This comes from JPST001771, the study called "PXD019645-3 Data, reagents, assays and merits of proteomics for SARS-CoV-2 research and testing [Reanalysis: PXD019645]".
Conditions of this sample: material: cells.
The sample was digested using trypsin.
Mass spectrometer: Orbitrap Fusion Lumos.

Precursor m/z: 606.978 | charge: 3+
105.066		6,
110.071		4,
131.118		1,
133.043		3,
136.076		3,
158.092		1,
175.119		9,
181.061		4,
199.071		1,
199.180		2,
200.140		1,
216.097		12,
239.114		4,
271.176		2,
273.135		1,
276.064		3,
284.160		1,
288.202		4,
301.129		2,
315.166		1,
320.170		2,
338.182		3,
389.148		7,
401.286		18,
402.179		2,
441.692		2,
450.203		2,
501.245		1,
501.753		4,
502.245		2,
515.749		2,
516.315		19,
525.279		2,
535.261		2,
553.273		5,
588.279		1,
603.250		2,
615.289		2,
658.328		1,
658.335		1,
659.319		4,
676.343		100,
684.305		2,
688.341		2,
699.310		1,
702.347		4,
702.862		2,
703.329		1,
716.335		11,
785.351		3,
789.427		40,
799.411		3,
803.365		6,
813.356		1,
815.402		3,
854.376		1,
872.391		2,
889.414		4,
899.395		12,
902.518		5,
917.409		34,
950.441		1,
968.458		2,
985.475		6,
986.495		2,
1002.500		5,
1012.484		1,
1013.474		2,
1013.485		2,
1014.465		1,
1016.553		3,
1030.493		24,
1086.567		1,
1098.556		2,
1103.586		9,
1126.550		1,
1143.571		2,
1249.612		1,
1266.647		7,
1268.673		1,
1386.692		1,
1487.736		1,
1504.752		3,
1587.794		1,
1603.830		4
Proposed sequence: SQVTHYSNLLC[Carbamidomethyl]DLLR, probability 0.99
Share of listed intensity explained: 86% | Backbone bonds with an ion: 12 of 14 | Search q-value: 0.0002 | Precursor neutral mass: 1817.912 Da
Assigned peaks: y5 (676.343); y6 (789.427); b8 (917.409); b9 (1030.493); y4 (516.315); y3 (401.286); b2 (216.097); b8-H2O (899.395); b6 (716.335); y1 (175.119); y9 (1103.586); internal LC[Carbamidomethyl]D (389.148); y10 (1266.647); b7 (803.365); a9 (1002.500); y7 (902.518); b5 (553.273); imm(H) (110.071); internal TH (239.114); y2 (288.202); y13 (1603.830); y5-NH3 (659.319); a8 (889.414); internal C[Carbamidomethyl]D (276.064); b7-H2O (785.351); y8 (1016.553); y12 (1504.752); imm(C(cam)) (133.043); internal VTH (338.182); imm(Y) (136.076); internal HY (301.129); b9-NH3 (1013.474); a6 (688.341); b5-H2O (535.261); a5 (525.279); b10 (1143.571); b9^2 (515.749); b8-H2O^2 (450.203); internal THY (402.179); y2-NH3 (271.176); internal VTH-H2O (320.170); y10-NH3 (1249.612); b3 (315.166); internal HY-CO (273.135); internal VTHY (501.245); b2-NH3 (199.071); y5-H2O (658.335); y11-NH3 (1386.692); b9-H2O (1012.484); b6-NH3 (699.310); y12-NH3 (1487.736); b10-NH3 (1126.550); y9-NH3 (1086.567); y1-NH3 (158.092)